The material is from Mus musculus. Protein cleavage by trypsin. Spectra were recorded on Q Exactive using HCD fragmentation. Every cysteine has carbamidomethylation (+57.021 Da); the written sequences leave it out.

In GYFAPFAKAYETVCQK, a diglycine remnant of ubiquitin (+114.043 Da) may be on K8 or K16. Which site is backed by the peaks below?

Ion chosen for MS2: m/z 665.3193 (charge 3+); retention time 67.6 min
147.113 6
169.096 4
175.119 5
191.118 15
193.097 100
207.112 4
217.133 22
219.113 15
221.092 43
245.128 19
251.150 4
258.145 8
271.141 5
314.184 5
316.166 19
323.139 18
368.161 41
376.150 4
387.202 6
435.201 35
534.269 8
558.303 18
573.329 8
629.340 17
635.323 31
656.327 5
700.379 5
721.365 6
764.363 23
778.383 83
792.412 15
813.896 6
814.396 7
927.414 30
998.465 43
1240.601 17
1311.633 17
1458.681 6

The modification is located at K8, i.e. GYFAPFAK[GG]AYETVCQK. The ions y3 at 435.201, y5 at 635.323 and y8 at 998.465 fit K8 and not K16.

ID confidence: 0.99
Fragment assignments:
ion	m/z
y1	147.113
int AP	169.096
int FA-28	191.118
a2	193.097
int PF-28	217.133
int FA	219.113
b2	221.092
int PF	245.128
y2-17	258.145
int AK[GG]	314.184
int FAP	316.166
b3	368.161
int APFA	387.202
y3	435.201
y4	534.269
int PFAK[GG]	558.303
int PFAK[GG]A	629.340
y5	635.323
y10(2+)	656.327
y6	764.363
y12(2+)	778.383
y13(2+)	813.896
y13(2+) iso1	814.396
y7	927.414
y8	998.465
y9	1240.601
y10	1311.633
y11	1458.681